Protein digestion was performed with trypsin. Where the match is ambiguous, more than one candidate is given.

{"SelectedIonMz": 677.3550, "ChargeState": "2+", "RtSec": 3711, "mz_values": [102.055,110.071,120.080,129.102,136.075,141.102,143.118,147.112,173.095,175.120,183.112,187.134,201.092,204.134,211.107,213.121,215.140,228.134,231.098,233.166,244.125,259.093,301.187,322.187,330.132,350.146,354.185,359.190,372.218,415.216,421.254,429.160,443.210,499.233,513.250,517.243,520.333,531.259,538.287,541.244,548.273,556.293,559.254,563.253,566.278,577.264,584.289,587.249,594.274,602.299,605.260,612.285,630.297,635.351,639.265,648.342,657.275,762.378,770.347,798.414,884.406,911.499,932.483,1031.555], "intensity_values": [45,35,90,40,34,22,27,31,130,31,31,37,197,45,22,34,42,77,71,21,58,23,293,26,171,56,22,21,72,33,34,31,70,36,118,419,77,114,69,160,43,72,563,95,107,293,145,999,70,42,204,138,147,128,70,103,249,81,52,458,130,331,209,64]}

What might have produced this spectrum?
  AEELLYDVVFR	confident

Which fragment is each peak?
175.120 [y1], 322.187 [y2], 421.254 [y3], 520.333 [y4], 635.351 [y5], 798.414 [y6], 911.499 [y7], 330.132 [b3], 443.210 [b4], 556.293 [b5], 538.287 [b5-H2O], 173.095 [a2], 415.216 [a4], 102.055 [imm E], 120.080 [imm F], 136.075 [imm Y]